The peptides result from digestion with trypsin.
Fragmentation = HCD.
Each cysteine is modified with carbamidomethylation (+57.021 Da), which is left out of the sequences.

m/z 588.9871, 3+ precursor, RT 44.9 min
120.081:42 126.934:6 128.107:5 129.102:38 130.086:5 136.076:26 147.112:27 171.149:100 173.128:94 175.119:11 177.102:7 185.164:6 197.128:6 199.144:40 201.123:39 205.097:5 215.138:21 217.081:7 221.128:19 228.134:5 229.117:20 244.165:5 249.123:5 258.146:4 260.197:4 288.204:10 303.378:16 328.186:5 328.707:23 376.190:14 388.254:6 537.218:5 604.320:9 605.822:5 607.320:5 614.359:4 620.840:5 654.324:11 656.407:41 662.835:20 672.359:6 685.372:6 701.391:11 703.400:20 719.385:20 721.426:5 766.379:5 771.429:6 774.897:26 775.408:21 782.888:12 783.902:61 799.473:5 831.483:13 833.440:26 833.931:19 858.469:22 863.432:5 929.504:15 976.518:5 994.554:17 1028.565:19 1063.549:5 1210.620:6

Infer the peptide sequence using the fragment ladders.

Precursor (3+) at m/z 588.9871: neutral mass 1763.939 Da.

Start at 19.018 (water plus a proton) and follow the y series from the C-terminus:
y1 147.112: +128.094 = K
y2 260.197: +113.085 = L/I
y3 388.254: +128.057 = Q
y5 604.320: +216.066 = a gap, perhaps D + T, or E + S
y6 703.400: +99.080 = V
y7 831.483: +128.083 = K
y8 994.554: +163.071 = Y
y10 1210.620: +216.066 = a gap, perhaps D + T, or E + S
Last y -> MH+ (whole peptide): 554.33 = an unread stretch

Here is the b series, read from the N-terminus and starting from a proton (1.007):
b2 199.144: +198.137 = maybe V + V
b3 328.186: +129.042 = E

Joining the ladders at b 328.186 and y 1210.620: 227.15 = a gap, perhaps A + R, or K + V

Result: <198.137>E<227.15><216.066>YKV<216.066>QLK, incomplete where a mass is shown. Mass does not tell L from I, so L stands for either.

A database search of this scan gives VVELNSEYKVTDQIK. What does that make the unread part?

VV weighs 198.137, for the gap of 198.137.
LN weighs 227.127, for the gap of 227.15.
SE weighs 216.075, for the gap of 216.066.
TD weighs 216.075, for the gap of 216.066.
Its calculated mass is 1763.931 Da, and the precursor gives 1763.939.

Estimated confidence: 0.99
Marked peaks: 129.102 [y(1)-H2O], 130.086 [y(1)-NH3], 136.076 [immonium Y], 147.112 [y(1)], 171.149 [a(2)], 173.128 [VT-CO internal], 199.144 [b(2)], 201.123 [VT internal], 217.081 [SE internal], 228.134 [LN internal], 229.117 [VE internal], 260.197 [y(2)], 328.186 [b(3)], 388.254 [y(3)], 604.320 [y(5)], 605.822 [y(10)^2+], 654.324 [y(11)-NH3^2+], 662.835 [y(11)^2+], 703.400 [y(6)], 719.385 [y(12)^2+], 774.897 [y(13)-H2O^2+], 783.902 [y(13)^2+], 831.483 [y(7)], 833.440 [y(14)^2+], 994.554 [y(8)], 1210.620 [y(10)]